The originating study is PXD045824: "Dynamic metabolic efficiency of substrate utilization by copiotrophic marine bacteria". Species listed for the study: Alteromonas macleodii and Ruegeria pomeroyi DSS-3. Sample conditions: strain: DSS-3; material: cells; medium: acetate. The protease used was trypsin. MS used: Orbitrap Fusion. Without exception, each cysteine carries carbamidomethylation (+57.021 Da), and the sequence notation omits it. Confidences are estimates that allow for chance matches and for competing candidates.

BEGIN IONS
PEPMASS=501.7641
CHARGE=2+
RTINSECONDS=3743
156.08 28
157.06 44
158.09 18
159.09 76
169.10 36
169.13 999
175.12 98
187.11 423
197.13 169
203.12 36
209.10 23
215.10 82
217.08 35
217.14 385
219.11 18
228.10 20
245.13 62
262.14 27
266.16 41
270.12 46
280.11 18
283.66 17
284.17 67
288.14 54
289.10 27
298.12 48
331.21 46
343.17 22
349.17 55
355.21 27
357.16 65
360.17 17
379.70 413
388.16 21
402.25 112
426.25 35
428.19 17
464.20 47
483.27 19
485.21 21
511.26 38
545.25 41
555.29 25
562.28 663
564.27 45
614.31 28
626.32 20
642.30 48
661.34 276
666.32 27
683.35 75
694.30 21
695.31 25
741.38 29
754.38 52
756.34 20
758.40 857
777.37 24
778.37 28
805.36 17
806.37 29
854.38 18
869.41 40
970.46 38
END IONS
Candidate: LMPVCAGVR
Estimated probability: 99%
Modified residues: only the fixed ones
Formula: C42H75N13O11S2
Error: -1.4 ppm
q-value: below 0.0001
From protein: Inositol-1-monophosphatase (SPO3012, Q5LP40)
Organism: Ruegeria pomeroyi
Precursor neutral mass: 1001.514 Da
Residues the ladder does not order: L1-M2, G7-V8
Ions assigned: y1 +R 175.12, y3 +GV 331.21, y4 +A 402.25, y5 +C 562.28, y6 +V 661.34, y7 +P 758.40, y7++ 379.70, b2 +LM 245.13, y1-NH3 158.09, y5-NH3 545.25, y7-NH3 741.38, a2 217.14, int. PV-CO 169.13, int. PV 197.13, int. CAG 289.10, int. PVC 357.16, int. VCAG 388.16, int. PVCA 428.19, int. PVCAG 485.21
Looks chimeric with: ADRPAMYMVDSDK (3+, m/z 500.22): y2 262.14, b3 343.17, y3 349.17, y4 464.20, b5 511.26, b6 642.30, y6 694.30, b7 805.36